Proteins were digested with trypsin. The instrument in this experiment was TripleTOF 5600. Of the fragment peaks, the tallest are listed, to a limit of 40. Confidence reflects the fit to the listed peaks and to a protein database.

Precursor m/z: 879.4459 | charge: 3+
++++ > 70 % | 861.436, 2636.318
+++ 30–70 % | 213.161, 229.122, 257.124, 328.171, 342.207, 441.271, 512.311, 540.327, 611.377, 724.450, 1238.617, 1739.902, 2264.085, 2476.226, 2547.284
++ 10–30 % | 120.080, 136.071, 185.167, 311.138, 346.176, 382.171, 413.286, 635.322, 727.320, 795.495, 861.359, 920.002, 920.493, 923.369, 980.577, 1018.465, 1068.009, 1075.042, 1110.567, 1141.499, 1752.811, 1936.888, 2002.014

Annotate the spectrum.
346.176 (y_4), 635.322 (y_7 +FAA), 213.161 (b_2 +LV), 342.207 (b_3 +E), 441.271 (b_4 +V), 611.377 (b_6 +VA), 724.450 (b_7 +I), 795.495 (b_8 +A), 980.577 (b_10 +NA), 2002.014 (b_19), 1075.042 (b_20^2+ +F), 1110.567 (b_21^2+ +A), 2476.226 (b_24 +ANA), 1238.617 (b_24^2+), 2547.284 (b_25 +A), 727.320 (y_14-17^2+), 185.167 (a_2), 2636.318 (precursor), 257.124 (internal ANA), 311.138 (internal YF), 120.080 (Imm-F)

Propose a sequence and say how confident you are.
{"LVEVVAIANAVSGNKDEEYFAANAAA": 0.98}

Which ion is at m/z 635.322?
You are looking at y_7 at m/z 635.322, which corresponds to the last 7 residues (FAANAAA), charge 1+.

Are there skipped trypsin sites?
1, on the C-terminal side of K15.

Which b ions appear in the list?
b2, b3, b4, b6, b7, b8, b10, b19, b20, b21, b24 and b25.

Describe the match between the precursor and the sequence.
Calculated m/z 879.4449 implies an error of +1.1 ppm.